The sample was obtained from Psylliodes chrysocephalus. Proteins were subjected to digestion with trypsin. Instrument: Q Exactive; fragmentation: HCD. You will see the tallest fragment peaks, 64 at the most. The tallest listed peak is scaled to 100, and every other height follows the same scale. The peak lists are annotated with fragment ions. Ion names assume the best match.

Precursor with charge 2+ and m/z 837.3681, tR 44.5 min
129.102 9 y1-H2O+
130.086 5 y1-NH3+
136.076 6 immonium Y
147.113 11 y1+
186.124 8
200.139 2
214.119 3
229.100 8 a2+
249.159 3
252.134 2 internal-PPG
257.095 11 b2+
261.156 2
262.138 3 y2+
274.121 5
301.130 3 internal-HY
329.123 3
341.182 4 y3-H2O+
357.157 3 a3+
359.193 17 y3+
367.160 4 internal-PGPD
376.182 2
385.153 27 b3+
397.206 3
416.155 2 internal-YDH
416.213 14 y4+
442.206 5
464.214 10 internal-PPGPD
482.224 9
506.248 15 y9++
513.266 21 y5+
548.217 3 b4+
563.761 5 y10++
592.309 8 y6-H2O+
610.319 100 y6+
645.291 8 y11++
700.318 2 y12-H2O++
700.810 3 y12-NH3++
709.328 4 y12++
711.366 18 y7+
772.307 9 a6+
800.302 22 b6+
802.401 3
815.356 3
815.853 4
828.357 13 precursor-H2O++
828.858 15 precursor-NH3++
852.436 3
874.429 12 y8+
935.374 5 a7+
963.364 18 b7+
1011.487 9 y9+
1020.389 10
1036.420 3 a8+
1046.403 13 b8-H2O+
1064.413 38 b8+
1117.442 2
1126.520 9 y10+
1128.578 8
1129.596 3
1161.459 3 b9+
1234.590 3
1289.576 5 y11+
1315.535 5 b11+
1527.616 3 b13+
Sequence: C(pyrocam)LQYDHYTPPGPDK
Confidence: 75%